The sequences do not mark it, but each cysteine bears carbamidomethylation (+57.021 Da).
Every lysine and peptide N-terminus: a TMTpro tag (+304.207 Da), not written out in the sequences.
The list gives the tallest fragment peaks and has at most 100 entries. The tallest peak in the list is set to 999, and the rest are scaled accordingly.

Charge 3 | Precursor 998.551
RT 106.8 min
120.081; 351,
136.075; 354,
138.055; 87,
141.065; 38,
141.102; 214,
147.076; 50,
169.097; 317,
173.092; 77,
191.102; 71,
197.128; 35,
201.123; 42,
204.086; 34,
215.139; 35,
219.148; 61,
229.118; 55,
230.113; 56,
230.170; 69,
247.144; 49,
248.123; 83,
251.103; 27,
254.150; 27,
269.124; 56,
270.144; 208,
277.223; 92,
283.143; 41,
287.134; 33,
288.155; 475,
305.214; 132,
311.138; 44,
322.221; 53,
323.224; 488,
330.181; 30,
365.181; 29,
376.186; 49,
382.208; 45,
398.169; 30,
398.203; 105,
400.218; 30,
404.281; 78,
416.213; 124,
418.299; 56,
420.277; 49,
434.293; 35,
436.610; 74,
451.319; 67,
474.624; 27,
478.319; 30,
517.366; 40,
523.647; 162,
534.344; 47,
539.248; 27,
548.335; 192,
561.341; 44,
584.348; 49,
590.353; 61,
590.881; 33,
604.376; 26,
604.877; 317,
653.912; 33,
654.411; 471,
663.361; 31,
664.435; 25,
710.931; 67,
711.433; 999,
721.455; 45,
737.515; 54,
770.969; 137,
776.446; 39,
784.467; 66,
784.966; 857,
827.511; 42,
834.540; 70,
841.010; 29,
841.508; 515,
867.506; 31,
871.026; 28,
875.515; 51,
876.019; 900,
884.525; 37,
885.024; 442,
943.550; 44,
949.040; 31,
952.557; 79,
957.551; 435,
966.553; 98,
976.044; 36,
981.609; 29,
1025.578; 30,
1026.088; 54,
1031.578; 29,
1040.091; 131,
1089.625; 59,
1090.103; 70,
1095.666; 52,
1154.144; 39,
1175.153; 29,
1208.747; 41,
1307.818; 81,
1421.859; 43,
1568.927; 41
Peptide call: KAGTELVNFLSYFVELGTQPAT
Posterior probability: 0.99
Modified residues: only the fixed ones
Monoisotopic mass: 2992.6407 Da
Bond coverage: 15 of 21
Protein: Apolipoprotein A-II (APOA2, P02652)
Organism: Homo sapiens
Neutral mass: 2992.631 Da
Cleavage: one end was not made by the enzyme
Peak annotations: 191.102 y2, 288.155 y3, 416.213 y4, 737.515 b1, 1095.666 b5, 548.335 b5++, 1208.747 b6, 604.877 b6++, 1307.818 b7, 654.411 b7++, 1421.859 b8, 711.433 b8++, 1568.927 b9, 784.966 b9++, 841.508 b10++, 885.024 b11++, 966.553 b12++, 1040.091 b13++, 1089.625 b14++, 1154.144 b15++, 173.092 y2-H2O, 270.144 y3-H2O, 398.203 y4-H2O, 776.446 b9-NH3++, 876.019 b11-H2O++, 957.551 b12-H2O++, 1031.578 b13-NH3++, 141.102 PA-CO internal, 169.097 PA internal, 201.123 LS internal, 219.148 FV-CO internal, 229.118 VE internal, 230.113 TQ internal, 247.144 FV internal, 251.103 SY internal, 269.124 GTQ-H2O internal, 283.143 YF-CO internal, 287.134 GTQ internal, 311.138 YF internal, 376.186 FVE internal, 398.169 SYF internal, 400.218 LGTQ internal, 539.248 YFVE internal, 120.081 imm. F, 136.075 imm. Y, 305.214 cleaved tag

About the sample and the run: Species sampled: Homo sapiens. The protease used was trypsin. MS2 spectra: HCD, acquired on Orbitrap Exploris 480.